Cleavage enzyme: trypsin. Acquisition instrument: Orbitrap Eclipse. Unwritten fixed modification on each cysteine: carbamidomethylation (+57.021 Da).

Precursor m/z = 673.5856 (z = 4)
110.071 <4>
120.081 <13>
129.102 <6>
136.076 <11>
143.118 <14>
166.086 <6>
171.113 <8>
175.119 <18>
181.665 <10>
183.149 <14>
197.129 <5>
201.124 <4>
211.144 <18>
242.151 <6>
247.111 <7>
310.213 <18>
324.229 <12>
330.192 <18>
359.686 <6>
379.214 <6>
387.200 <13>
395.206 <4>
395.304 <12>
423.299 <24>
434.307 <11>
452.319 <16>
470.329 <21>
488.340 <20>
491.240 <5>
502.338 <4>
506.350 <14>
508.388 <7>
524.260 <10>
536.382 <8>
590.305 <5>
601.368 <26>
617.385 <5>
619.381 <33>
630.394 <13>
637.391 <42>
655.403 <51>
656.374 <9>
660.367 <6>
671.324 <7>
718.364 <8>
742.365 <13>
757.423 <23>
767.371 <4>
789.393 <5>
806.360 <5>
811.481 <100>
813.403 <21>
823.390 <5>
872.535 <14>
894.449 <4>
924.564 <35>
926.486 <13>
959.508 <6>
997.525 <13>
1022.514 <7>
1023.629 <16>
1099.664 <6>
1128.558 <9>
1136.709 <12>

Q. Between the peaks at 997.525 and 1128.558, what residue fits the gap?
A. It works out to 131.033, which fits methionine (M) (residue mass 131.040).

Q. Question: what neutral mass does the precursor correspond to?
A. Mass (neutral) 2690.313 Da, computed as (m/z − 1.00728) × 4.

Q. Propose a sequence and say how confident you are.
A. GLAPGGHAAVGAAQGGYGAMALAAFHPDR 0.98

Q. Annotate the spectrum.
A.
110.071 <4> [immonium H]
120.081 <13> [immonium F]
129.102 <6> [?]
136.076 <11> [immonium Y]
143.118 <14> [a2]
166.086 <6> [?]
171.113 <8> [b2]
175.119 <18> [y1]
181.665 <10> [?]
183.149 <14> [?]
197.129 <5> [?]
201.124 <4> [?]
211.144 <18> [?]
242.151 <6> [b3]
247.111 <7> [?]
310.213 <18> [?]
324.229 <12> [?]
330.192 <18> [?]
359.686 <6> [?]
379.214 <6> [?]
387.200 <13> [y3]
395.206 <4> [?]
395.304 <12> [?]
423.299 <24> [?]
434.307 <11> [?]
452.319 <16> [?]
470.329 <21> [?]
488.340 <20> [?]
491.240 <5> [internal PGGHAA]
502.338 <4> [?]
506.350 <14> [?]
508.388 <7> [?]
524.260 <10> [y4]
536.382 <8> [?]
590.305 <5> [b7]
601.368 <26> [?]
617.385 <5> [?]
619.381 <33> [?]
630.394 <13> [?]
637.391 <42> [?]
655.403 <51> [?]
656.374 <9> [?]
660.367 <6> [?]
671.324 <7> [y5]
718.364 <8> [b17(2+)]
742.365 <13> [y6]
757.423 <23> [?]
767.371 <4> [y15(2+)]
789.393 <5> [?]
806.360 <5> [?]
811.481 <100> [?]
813.403 <21> [y7]
823.390 <5> [?]
872.535 <14> [?]
894.449 <4> [?]
924.564 <35> [?]
926.486 <13> [y8]
959.508 <6> [b12]
997.525 <13> [y9]
1022.514 <7> [?]
1023.629 <16> [?]
1099.664 <6> [?]
1128.558 <9> [y10]
1136.709 <12> [?]
Likely co-fragmented peptide: LPLVLPAVQIAGR, charge 2, m/z 673.93; its peaks: b2 211.144, b3 324.229, b4 423.299, b5 536.382, y8 811.481, y9 924.564, y10 1023.629